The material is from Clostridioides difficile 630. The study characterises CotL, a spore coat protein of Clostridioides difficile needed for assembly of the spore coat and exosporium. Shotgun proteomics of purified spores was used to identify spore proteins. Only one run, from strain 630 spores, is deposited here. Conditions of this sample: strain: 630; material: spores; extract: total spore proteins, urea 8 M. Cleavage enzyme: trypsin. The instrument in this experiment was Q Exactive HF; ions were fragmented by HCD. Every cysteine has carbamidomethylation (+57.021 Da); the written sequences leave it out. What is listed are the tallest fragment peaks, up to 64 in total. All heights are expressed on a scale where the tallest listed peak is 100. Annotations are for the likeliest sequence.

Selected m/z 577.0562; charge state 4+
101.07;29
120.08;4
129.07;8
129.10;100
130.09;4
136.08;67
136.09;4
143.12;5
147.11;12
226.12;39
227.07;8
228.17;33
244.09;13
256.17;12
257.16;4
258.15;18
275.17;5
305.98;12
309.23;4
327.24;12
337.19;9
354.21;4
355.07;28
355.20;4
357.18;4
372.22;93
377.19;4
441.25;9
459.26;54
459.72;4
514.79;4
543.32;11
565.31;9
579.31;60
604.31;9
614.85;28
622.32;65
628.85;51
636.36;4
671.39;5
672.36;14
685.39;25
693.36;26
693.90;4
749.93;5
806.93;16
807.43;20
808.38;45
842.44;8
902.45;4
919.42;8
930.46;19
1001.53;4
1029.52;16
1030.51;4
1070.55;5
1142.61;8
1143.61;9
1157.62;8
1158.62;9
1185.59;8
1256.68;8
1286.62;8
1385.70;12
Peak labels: {"y1 +K": 147.11, "y2 +Q": 275.17, "y3 +P": 372.22, "y4 +S": 459.26, "y5 +Y": 622.32, "y6 +A": 693.36, "y7 +D": 808.38, "b2 +VK": 228.17, "b3 +V": 327.24, "b5 +TD": 543.32, "b6 +E": 672.36, "b9(2+) +VTR": 514.79, "b10 +E": 1157.62, "b10(2+)": 579.31, "b11 +V": 1256.68, "b11(2+)": 628.85, "b12(2+) +L": 685.39, "b14(2+) +QD": 806.93, "b15(2+) +A": 842.44, "y1-18": 129.10, "y1-17": 130.09, "y2-18": 257.16, "y2-17": 258.15, "y3-18": 354.21, "y3-17": 355.20, "y4-18": 441.25, "y5-18": 604.31, "y8-17": 919.42, "y8-18(2+)": 459.72, "y16-18(2+)": 930.46, "y18-18(2+)": 1030.51, "b3-18": 309.23, "int PQ": 226.12, "int QD": 244.09, "int LQD": 357.18, "Imm-Q": 101.07, "Imm-Y": 136.08, "b14(2+) 13C": 807.43, "b10 13C": 1158.62}
Leading candidate: VKVTDEVTREVLQDAYSPQK - 99%
Modifications: none; Chemical formula: C100H165N27O35; Share of listed intensity explained: 81%; Bonds covered: 15 of 19; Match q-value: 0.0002; Order not shown by the fragments: V1-K2, T4-D5, V7-R9